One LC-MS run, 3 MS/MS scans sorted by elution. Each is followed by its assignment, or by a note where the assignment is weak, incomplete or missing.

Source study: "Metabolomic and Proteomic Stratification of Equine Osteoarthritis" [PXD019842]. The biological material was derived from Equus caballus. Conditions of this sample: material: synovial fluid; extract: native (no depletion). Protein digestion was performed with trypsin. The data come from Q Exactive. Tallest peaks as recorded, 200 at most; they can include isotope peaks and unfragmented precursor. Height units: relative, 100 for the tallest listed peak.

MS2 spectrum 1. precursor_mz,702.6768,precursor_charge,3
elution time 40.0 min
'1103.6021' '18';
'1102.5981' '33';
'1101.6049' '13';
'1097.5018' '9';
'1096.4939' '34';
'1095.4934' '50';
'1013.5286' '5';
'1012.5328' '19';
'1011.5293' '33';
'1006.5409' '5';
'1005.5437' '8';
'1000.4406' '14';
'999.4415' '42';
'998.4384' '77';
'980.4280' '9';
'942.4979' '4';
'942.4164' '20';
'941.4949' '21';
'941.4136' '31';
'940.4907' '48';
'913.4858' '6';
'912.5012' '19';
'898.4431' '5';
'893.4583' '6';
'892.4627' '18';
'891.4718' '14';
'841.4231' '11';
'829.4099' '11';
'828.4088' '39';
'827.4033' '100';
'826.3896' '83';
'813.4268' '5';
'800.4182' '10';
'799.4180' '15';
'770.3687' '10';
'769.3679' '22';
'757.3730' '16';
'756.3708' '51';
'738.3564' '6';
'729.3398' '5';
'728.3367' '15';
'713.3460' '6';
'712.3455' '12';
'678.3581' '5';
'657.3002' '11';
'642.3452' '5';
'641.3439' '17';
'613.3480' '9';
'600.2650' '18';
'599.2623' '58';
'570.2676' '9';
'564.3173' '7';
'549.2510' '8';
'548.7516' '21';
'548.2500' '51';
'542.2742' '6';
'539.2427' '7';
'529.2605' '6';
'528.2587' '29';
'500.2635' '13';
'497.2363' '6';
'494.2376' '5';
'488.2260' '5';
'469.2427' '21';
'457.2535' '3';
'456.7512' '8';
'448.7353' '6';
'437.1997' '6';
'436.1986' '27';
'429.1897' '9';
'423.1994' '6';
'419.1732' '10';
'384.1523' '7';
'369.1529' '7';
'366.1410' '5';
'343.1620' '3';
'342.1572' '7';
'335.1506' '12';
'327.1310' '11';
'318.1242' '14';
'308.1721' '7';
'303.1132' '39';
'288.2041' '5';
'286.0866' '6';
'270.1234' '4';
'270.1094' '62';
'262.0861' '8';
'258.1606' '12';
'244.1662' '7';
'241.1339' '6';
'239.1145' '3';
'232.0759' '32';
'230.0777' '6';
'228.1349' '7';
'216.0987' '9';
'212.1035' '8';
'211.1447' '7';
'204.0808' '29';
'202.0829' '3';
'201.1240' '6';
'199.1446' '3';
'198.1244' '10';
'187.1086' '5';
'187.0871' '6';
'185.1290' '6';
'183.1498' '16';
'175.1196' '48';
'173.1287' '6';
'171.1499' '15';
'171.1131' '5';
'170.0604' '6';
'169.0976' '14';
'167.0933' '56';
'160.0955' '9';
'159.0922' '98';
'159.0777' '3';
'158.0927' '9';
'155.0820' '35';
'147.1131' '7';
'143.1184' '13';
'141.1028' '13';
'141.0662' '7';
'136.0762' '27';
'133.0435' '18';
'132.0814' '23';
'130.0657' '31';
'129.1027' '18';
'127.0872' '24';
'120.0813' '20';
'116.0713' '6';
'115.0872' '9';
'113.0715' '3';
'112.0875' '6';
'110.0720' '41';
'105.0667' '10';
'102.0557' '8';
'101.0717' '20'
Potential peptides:
#1 VSFH[+57.0215]LDALAPGDGGLYTC[+57.0215]R, medium
#2 [+57.0215]-VSFHLDALAPGDGGLYTC[+57.0215]R, very low
Positional isomers that this scan does not fully resolve.
Precursor neutral mass: 2105.009 Da
Peak annotations (top candidate): 110.07 immonium H, 112.09 immonium R-NH3, 120.08 immonium F, 127.09 internal PG-CO, 133.04 immonium C(cam), 136.08 immonium Y, 143.12 internal GL-CO, 155.08 internal PG, 158.09 y1-NH3, 169.10 b2-H2O, 171.11 internal GL, 175.12 y1, 185.13 internal AL, 187.11 b2, 228.13 internal GGL, 230.08 internal GDG, 262.09 internal TC[+57.0215], 270.11 internal PGD, 308.17 internal H[+57.0215]L, 318.12 y2-NH3, 327.13 internal PGDG, 335.15 y2, 342.16 internal FH[+57.0215], 343.16 internal DGGL, 384.15 internal PGDGG, 419.17 y3-NH3, 423.20 internal H[+57.0215]LD, 429.19 internal SFH[+57.0215], 436.20 y3, 437.20 y3 iso1, 494.24 internal H[+57.0215]LDA, 497.24 internal PGDGGL, 500.26 a4, 528.26 b4, 529.26 b4 iso1, 539.24 y10-H2O++, 542.27 internal SFH[+57.0215]L, 548.25 y10++, 548.75 y10++ iso1, 549.25 y10++ iso2, 570.27 internal FH[+57.0215]LD, 599.26 y4, 600.27 y4 iso1, 613.35 a5, 641.34 b5, 642.35 b5 iso1, 712.35 y5, 713.35 y5 iso1, 738.36 b6-H2O, 756.37 b6, 757.37 b6 iso1, 769.37 y6, 770.37 y6 iso1, 799.42 a7, 800.42 a7 iso1, 826.39 y7, 827.40 b7, 828.41 b7 iso1, 829.41 b7 iso2, 912.50 a8, 940.49 b8, 941.41 y8, 941.49 b8 iso1, 942.42 y8 iso1, 942.50 b8 iso2, 980.43 y9-H2O, 998.44 y9, 999.44 y9 iso1, 1000.44 y9 iso2, 1011.53 b9, 1012.53 b9 iso1, 1013.53 b9 iso2, 1095.49 y10, 1096.49 y10 iso1, 1097.50 y10 iso2

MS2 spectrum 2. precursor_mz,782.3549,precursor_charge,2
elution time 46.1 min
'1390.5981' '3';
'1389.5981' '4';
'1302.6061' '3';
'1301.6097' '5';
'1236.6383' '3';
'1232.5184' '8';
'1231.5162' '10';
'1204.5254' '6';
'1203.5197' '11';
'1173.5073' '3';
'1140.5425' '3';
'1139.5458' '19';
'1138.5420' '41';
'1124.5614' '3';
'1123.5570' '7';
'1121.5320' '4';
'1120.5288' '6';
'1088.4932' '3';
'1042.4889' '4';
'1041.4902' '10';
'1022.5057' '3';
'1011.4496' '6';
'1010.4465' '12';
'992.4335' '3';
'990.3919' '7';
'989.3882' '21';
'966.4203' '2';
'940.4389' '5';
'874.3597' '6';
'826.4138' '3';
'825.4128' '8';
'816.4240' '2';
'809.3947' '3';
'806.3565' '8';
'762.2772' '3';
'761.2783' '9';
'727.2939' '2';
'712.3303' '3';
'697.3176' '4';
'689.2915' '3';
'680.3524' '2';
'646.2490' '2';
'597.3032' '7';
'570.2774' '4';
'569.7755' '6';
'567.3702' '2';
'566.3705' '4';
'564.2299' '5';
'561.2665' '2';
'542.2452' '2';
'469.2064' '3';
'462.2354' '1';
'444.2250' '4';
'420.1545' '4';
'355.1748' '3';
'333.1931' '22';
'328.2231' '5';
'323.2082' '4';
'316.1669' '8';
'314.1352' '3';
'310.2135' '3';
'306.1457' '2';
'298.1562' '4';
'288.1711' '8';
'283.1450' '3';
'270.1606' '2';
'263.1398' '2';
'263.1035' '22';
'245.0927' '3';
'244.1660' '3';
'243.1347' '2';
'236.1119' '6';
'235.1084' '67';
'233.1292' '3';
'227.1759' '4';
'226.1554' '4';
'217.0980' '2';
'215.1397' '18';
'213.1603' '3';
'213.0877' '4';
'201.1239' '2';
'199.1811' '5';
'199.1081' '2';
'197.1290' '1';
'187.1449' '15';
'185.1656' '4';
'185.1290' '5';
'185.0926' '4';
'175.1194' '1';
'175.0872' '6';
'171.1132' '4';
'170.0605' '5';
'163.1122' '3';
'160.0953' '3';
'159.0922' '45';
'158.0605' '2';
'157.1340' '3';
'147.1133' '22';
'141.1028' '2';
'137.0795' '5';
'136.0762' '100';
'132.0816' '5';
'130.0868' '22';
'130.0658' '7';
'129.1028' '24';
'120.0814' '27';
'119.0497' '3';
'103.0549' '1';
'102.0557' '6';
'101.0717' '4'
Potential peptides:
#1 DFYPTDIDIEWK, carrying a sodium ion in place of a proton (+21.982 Da) at an undetermined site, fairly high
Precursor neutral mass: 1562.695 Da
Peak annotations: 102.06 immonium E, 120.08 immonium F, 129.10 y1-H2O, 130.09 y1-NH3, 136.08 immonium Y, 137.08 immonium Y iso1, 147.11 y1, 159.09 immonium W, 160.10 immonium W iso1, 171.11 internal PT-CO, 199.11 internal PT, 215.14 internal IE-CO, 235.11 a2, 236.11 a2 iso1, 243.13 internal IE, 245.09 b2-H2O, 263.10 b2, 314.14 internal PTD, 316.17 y2-NH3, 333.19 y2, 444.23 y3-H2O, 462.24 y3, 561.27 y9-NH3++, 564.23 internal PTDID[+21.9819], 569.78 y9++, 570.28 y9++ iso1, 712.33 y5, 825.41 y6, 826.41 y6 iso1, 940.44 y7, 989.39 b8, 990.39 b8 iso1, 1041.49 y8, 1042.49 y8 iso1, 1120.53 y9-H2O, 1121.53 y9-H2O iso1, 1138.54 y9, 1139.55 y9 iso1, 1140.54 y9 iso2, 1203.52 a10, 1204.53 a10 iso1, 1231.52 b10, 1232.52 b10 iso1, 1301.61 y10, 1302.61 y10 iso1

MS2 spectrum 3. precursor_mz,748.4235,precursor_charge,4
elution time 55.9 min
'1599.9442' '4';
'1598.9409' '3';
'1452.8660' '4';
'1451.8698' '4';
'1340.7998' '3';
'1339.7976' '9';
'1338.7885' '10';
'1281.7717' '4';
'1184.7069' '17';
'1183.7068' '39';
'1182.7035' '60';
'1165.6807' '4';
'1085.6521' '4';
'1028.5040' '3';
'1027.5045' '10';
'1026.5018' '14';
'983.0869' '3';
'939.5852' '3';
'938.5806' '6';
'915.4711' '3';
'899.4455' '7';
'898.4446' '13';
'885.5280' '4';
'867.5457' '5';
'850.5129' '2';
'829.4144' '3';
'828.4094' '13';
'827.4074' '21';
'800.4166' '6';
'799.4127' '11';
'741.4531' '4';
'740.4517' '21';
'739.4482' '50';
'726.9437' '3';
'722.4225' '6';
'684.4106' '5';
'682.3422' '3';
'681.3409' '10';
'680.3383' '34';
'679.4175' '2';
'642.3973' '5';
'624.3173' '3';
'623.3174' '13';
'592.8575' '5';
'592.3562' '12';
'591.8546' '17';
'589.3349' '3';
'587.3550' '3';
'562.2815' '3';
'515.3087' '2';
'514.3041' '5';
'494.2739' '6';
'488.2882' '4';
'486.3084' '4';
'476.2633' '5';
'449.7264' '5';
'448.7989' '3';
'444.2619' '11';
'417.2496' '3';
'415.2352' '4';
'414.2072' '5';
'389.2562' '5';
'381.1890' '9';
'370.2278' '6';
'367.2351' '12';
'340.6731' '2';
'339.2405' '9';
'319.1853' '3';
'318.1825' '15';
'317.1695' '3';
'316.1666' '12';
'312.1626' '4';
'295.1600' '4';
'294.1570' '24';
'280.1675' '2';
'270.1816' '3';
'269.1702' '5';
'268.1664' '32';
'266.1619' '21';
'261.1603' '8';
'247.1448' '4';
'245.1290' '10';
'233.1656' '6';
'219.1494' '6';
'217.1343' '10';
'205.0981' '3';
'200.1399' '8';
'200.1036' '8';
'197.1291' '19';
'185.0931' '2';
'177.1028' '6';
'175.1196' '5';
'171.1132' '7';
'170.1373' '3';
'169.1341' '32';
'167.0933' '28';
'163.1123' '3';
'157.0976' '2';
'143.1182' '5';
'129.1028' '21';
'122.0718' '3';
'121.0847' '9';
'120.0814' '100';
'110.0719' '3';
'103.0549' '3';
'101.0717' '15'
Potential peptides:
#1 [+57.0215]-HVSLEGFAQPVAVFLGVPFAKPPLGSLR, low
#2 H[+57.0215]VSLEGFAQPVAVFLGVPFAKPPLGSLR, very low
Positional isomers that this scan does not fully resolve.
Precursor neutral mass: 2989.665 Da
Peak annotations (top candidate): 101.07 immonium Q, 110.07 immonium H, 120.08 immonium F, 121.08 immonium F iso1, 129.10 internal GV-CO, 143.12 internal VA-CO, 157.10 internal GV, 167.09 a1, 169.13 internal PV-CO, 170.14 internal PV-CO iso1, 171.11 internal VA, 175.12 y1, 177.10 internal GF-CO, 197.13 internal PV, 200.10 internal AQ, 200.14 internal AK, 205.10 internal GF, 217.13 internal PF-CO, 219.15 internal VF-CO, 233.17 internal FL-CO, 245.13 internal PF, 247.14 internal VF, 261.16 internal FL, 266.16 a2, 268.17 internal PVA, 269.17 internal PVA iso1, 270.18 internal VAV, 294.16 b2, 295.16 b2 iso1, 312.16 b5++, 316.17 internal PFA, 317.17 internal PFA iso1, 318.18 internal AVF, 319.19 internal AVF iso1, 340.67 b6++, 367.24 internal PVAV, 370.23 y7++, 381.19 b3, 414.21 b7++, 415.24 y4-NH3, 417.25 internal VAVF, 444.26 internal PFAK, 449.73 b8++, 476.26 b4-H2O, 494.27 b4, 514.30 internal PVAVF, 515.31 internal PVAVF iso1, 562.28 b10++, 591.85 y11++, 592.36 y11++ iso1, 592.86 y11++ iso2, 623.32 b5, 624.32 b5 iso1, 642.40 y6, 680.34 b6, 681.34 b6 iso1, 682.34 b6 iso2, 722.42 y7-NH3, 739.45 y7, 740.45 y7 iso1, 741.45 y7 iso2, 799.41 a7, 800.42 a7 iso1, 827.41 b7, 828.41 b7 iso1, 829.41 b7 iso2, 850.51 y8-NH3, 867.55 y8, 898.44 b8, 899.45 b8 iso1, 938.58 y9, 939.59 y9 iso1, 983.09 y19++, 1026.50 b9, 1027.50 b9 iso1, 1028.50 b9 iso2, 1085.65 y10, 1165.68 y11-NH3, 1182.70 y11, 1183.71 y11 iso1, 1184.71 y11 iso2, 1281.77 y12, 1338.79 y13, 1339.80 y13 iso1, 1340.80 y13 iso2, 1451.87 y14, 1452.87 y14 iso1, 1598.94 y15, 1599.94 y15 iso1